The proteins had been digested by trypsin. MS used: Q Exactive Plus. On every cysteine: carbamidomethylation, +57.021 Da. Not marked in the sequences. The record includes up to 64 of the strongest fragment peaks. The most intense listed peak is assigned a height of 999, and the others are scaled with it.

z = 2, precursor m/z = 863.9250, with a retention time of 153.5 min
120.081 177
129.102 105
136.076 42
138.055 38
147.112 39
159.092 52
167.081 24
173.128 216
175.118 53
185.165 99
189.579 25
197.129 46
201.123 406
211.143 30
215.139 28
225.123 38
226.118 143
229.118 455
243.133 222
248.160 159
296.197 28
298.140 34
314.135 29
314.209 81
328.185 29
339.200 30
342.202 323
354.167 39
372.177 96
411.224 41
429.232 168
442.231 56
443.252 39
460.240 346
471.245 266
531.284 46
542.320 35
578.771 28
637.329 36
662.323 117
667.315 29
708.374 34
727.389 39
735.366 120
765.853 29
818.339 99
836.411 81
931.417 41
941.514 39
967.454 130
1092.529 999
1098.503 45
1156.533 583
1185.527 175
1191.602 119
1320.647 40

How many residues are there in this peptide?
16 amino acid residues.

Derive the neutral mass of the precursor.
It comes to 1725.835 Da, via (m/z − 1.00728) × 2.

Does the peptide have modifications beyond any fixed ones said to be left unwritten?
No.

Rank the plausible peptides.
SILDISMMTGFAPDTK
Confidence in the match: 99%

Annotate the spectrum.
  120.081 immonium F
  129.102 y1-H2O
  147.112 y1
  173.128 a2
  201.123 b2
  248.160 y2
  296.197 b3-H2O
  314.135 int(PDT)
  314.209 b3
  342.202 int(ILD)
  411.224 b4-H2O
  429.232 b4
  442.231 y4-H2O
  460.240 y4
  531.284 y5
  542.320 b5
  735.366 y7
  836.411 y8
  967.454 y9
  1098.503 y10
  1185.527 y11

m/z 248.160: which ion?
Peak at m/z 248.160, assigned y2: the last 2 residues (TK), charge 1+.

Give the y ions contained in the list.
y1, y2, y4, y5, y7, y8, y9, y10 and y11.

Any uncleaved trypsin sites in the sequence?
Count: 0.